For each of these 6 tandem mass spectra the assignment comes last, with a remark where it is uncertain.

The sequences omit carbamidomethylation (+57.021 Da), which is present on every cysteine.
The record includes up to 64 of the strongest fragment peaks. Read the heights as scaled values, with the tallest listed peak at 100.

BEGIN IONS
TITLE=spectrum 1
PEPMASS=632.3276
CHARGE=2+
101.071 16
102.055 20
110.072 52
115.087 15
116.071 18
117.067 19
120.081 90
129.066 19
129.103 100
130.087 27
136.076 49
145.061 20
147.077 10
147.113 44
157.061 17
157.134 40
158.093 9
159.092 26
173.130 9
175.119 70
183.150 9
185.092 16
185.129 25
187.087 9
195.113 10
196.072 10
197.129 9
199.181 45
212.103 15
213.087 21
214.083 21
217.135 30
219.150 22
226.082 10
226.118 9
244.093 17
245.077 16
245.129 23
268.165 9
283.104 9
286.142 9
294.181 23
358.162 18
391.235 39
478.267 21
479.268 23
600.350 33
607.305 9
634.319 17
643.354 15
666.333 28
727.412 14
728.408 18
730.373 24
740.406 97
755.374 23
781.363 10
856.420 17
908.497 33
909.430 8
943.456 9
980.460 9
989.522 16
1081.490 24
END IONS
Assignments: 102.06: imm. E, 120.08: imm. F, 158.09: y(1)-NH3+, 159.09: imm. W, 175.12: y(1)+, 213.09: b(2)-H2O+, 643.35: b(5)+, 740.41: b(6)+
Hits:
1) TEWILPDSFR: low

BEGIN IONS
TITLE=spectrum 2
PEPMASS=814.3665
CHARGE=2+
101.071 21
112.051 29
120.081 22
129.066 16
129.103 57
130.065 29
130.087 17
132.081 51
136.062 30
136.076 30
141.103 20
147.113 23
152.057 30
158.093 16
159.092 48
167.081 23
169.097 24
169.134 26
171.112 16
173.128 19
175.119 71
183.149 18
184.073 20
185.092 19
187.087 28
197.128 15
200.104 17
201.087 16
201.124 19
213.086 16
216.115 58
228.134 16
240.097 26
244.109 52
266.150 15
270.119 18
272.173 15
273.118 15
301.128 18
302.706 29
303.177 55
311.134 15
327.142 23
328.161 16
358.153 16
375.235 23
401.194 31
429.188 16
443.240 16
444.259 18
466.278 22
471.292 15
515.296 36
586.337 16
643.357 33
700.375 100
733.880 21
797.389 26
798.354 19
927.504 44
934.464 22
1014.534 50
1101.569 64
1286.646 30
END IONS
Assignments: 101.07: int(GA-CO), 129.07: int(GA), 158.09: y(1)-NH3+, 159.09: imm. W, 173.13: int(SL-CO), 175.12: y(1)+, 200.10: int(GAA), 201.12: int(SL), 216.12: a(2)+, 228.13: int(LN), 244.11: b(2)+, 273.12: int(GGAS), 301.13: b(3)+, 358.15: b(4)+, 375.24: y(3)+, 401.19: a(5)+, 429.19: b(5)+, 444.26: y(4)-H3PO4+, 515.30: y(5)-H3PO4+, 586.34: y(6)-H3PO4+, 643.36: y(7)-H3PO4+, 700.38: y(8)-H3PO4+, 798.35: y(8)+, 927.50: y(10)-H3PO4+, 1014.53: y(11)-H3PO4+, 1101.57: y(12)-H3PO4+, 1286.65: y(15)-H3PO4+
Hits:
1) GWGGASSLNGGAAS[+79.9663]SLR: fairly high
2) GWGGASSLNGGAASS[+79.9663]LR: very low
Same sequence; the site is what is uncertain.
Formula: C64H103N22O26P
Calculated mass: 1626.7151 Da
Mass error: +2.0 ppm
From protein: Pre-mRNA splicing factor (NCU02716, Q7SGD3)

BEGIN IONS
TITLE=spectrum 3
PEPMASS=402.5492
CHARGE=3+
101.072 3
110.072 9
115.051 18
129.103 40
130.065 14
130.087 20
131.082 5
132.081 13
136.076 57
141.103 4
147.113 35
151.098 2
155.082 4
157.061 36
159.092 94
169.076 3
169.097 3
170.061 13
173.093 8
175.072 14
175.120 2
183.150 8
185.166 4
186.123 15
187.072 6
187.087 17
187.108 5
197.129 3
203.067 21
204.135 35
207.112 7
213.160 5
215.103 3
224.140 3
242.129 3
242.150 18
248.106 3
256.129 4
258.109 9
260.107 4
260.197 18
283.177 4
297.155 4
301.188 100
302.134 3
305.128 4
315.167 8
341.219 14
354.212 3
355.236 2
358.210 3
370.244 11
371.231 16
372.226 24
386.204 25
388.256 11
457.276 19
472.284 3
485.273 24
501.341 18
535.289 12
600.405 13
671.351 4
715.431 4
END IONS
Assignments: 129.10: y(1)-H2O+, 130.09: y(1)-NH3+, 136.08: imm. Y, 147.11: y(1)+, 151.10: y(3)++, 155.08: int(PG), 159.09: imm. W, 169.10: b(2)-NH3+, 186.12: b(2)+, 187.07: int(GE), 187.11: y(2)-NH3+, 204.14: y(2)+, 258.11: int(GEA), 283.18: y(3)-H2O+, 297.16: b(3)-H2O+, 301.19: y(3)+, 315.17: b(3)+, 354.21: y(4)-H2O+, 358.21: a(4)+, 372.23: y(4)+, 386.20: b(4)+, 457.28: a(5)+, 485.27: b(5)+, 535.29: y(5)+, 671.35: b(6)+
Hits:
1) KGEAVWYAPGK: high
Formula: C57H84N14O15
Calculated mass: 1204.6241 Da
Mass error: +1.4 ppm
From protein: NADP-specific glutamate dehydrogenase (gdh, P00369)

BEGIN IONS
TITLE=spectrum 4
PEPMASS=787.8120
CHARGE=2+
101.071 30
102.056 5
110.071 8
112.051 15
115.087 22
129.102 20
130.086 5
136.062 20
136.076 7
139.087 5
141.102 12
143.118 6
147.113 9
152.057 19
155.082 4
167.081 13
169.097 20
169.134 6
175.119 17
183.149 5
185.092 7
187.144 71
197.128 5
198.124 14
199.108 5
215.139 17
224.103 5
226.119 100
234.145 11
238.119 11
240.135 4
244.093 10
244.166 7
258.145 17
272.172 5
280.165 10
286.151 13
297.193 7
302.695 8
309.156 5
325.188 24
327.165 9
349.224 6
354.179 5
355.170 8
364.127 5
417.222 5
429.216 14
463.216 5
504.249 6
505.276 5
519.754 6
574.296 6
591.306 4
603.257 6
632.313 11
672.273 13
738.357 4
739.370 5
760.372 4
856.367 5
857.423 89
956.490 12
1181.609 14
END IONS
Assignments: 101.07: imm. Q, 110.07: imm. H, 136.08: imm. Y, 187.14: a(2)+, 197.13: b(2)-H2O+, 215.14: b(2)+, 240.14: y(3)-H2O+, 258.15: y(3)+, 325.19: b(3)-H2O+, 327.17: y(4)-H3PO4+, 856.37: y(9)-H3PO4+
Hits:
1) TLQDYGHM[+15.9949]STS[+79.9663]PAA: medium
2) TLQDYGHM[+15.9949]S[+79.9663]TSPAA: very low
3) TLQDYGHM[+15.9949]ST[+79.9663]SPAA: very low
Same sequence; the site is what is uncertain.
From protein: Homocysteine S-methyltransferase (NCU00799, Q7SFT2)

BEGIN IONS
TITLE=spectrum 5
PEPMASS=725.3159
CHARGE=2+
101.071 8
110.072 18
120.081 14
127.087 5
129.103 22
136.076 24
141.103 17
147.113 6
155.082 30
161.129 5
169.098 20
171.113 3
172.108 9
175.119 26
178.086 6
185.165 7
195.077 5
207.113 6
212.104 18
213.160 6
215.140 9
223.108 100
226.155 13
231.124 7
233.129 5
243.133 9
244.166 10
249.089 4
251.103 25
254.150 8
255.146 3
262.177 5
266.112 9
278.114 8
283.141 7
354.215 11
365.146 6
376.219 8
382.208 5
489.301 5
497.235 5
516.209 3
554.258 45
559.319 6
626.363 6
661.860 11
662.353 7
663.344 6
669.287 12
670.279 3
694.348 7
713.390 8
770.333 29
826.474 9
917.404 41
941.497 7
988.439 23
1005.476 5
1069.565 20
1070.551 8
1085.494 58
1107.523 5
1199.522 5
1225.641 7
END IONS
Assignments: 120.08: imm. F, 136.08: imm. Y, 141.10: int(PA-CO), 169.10: int(PA), 175.12: y(1)+, 212.10: int(NP), 223.11: a(2)+, 251.10: b(2)+, 278.11: int(YN), 283.14: int(NPA), 365.15: b(3)+, 516.21: b(5)-NH3+, 554.26: y(4)+, 669.29: y(5)+, 770.33: y(6)+, 917.40: y(7)+, 988.44: y(8)+, 1085.49: y(9)+
Hits:
1) SYNPAFTDYSER: high
Formula: C64H88N16O23
Calculated mass: 1448.6208 Da
Mass error: -2.5 ppm
From protein: Ribosome biogenesis protein NOP53 (NCU05233, Q7S8H5)

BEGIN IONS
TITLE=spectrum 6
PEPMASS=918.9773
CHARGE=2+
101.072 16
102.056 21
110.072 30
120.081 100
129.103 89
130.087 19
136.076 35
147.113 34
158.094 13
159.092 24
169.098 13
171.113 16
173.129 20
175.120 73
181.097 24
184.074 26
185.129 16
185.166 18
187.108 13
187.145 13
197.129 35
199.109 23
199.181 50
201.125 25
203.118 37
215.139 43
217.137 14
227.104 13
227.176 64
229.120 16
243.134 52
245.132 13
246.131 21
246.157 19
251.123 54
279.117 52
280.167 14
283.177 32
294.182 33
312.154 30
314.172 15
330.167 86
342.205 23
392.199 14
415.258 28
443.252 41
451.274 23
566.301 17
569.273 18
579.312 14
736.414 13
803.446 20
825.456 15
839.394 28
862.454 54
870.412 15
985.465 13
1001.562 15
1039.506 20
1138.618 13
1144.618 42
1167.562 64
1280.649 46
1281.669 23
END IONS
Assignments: 102.06: imm. E, 120.08: imm. F, 129.10: y(1)-H2O+, 130.09: y(1)-NH3+, 147.11: y(1)+, 159.09: imm. W, 251.12: a(2)+, 279.12: b(2)+, 283.18: int(PGK), 294.18: y(2)+, 314.17: int(LEA), 392.20: b(3)+, 569.27: int(PWGID), 579.31: y(5)+, 862.45: y(7)+, 1144.62: y(10)+
Hits:
1) FMLEATPGKPWGIDFK: fairly high
Formula: C88H129N19O22S
Calculated mass: 1835.9280 Da
Mass error: +6.5 ppm
From protein: Glutamate--cysteine ligase (gcs-1, Q8X0X0)

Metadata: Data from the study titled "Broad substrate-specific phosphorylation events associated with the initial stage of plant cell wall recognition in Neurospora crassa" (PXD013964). The origin of the sample is Neurospora crassa. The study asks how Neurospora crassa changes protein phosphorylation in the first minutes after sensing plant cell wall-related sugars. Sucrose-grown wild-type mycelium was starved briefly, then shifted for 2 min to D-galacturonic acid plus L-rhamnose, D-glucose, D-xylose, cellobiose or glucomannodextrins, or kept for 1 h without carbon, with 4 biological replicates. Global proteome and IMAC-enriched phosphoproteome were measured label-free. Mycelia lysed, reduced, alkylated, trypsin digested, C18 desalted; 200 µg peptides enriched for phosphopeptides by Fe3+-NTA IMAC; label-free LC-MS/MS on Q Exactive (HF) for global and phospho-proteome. Digested with trypsin.